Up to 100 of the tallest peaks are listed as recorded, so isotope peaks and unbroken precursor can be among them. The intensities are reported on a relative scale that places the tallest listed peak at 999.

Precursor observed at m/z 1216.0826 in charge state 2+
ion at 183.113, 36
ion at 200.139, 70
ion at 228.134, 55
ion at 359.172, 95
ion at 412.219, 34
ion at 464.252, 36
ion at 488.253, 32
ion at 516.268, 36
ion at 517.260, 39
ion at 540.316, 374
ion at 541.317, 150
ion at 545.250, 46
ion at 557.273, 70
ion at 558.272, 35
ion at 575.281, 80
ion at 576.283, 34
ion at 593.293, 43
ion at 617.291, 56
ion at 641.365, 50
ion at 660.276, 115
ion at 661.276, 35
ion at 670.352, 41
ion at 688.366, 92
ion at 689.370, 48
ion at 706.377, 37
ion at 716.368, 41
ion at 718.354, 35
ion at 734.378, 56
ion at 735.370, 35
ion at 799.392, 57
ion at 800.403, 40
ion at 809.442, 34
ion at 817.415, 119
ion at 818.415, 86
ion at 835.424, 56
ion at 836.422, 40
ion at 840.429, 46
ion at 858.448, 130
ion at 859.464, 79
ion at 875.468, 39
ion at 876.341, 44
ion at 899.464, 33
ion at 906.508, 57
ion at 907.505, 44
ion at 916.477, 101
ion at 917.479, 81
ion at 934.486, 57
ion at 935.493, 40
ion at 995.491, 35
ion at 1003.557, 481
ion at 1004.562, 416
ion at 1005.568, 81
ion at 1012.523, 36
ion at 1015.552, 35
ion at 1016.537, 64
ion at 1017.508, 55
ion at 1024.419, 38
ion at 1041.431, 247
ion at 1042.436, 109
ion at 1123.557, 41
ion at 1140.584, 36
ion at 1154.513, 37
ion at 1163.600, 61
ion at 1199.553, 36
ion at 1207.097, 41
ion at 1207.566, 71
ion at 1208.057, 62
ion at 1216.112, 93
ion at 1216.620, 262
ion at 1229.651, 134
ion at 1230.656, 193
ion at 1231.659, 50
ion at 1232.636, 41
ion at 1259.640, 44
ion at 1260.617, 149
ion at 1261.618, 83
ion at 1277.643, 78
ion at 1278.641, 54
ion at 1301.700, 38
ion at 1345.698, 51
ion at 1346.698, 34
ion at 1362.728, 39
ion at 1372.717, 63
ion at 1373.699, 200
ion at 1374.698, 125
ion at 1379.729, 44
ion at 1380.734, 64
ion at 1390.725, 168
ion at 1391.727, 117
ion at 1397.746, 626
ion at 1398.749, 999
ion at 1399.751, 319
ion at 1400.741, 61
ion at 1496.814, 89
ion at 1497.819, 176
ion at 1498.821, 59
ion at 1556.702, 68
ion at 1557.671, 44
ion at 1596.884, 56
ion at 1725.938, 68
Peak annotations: a2+ (200.139); b2+ (228.134); internal-PFN (359.172); internal-IHQH (516.268); internal-PFNW (545.250); internal-PFNWD (660.276); internal-PFNWD 13C (661.276); b8-NH3+ (858.448); b8+ (875.468); b9-NH3+ (995.491); b9+ (1012.523); y8-NH3+ (1024.419); y8+ (1041.431); y8+ 13C (1042.436); b10-NH3+ (1123.557); b10+ (1140.584); y9+ (1154.513); parent-NH3++ (1207.566); parent-NH3++ 13C (1208.057); b11-H2O+ (1259.640); b11-NH3+ (1260.617); b11-NH3+ 13C (1261.618); b11+ (1277.643); b11+ 13C (1278.641); a12+ (1362.728); b12-H2O+ (1372.717); b12-NH3+ (1373.699); b12-NH3+ 13C (1374.698); b12+ (1390.725); b12+ 13C (1391.727); y12+ (1556.702)
Leading candidate: QVFGQTTIHQHIPFNWDSEF
Match confidence: 90%
Modified residues: none
Molecular formula: C113H155N29O32
Precursor mass error: +4.7 ppm
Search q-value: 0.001
From protein: Electrogenic aspartate/glutamate antiporter SLC25A13, mitochondrial (SLC25A13, Q9UJS0)
Organism: Homo sapiens
Precursor neutral mass: 2430.151 Da
Peptide ends: one end was not made by the enzyme
Order not shown by the fragments: Q1-V2, F3-I8, P13-F20

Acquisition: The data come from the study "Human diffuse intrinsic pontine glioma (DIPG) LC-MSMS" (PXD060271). The material is from Homo sapiens. Sample conditions: material: cells; extract: anti-Flag immunoprecipitation. Protein cleavage by trypsin. MS instrument: Q Exactive HF | fragmentation: HCD.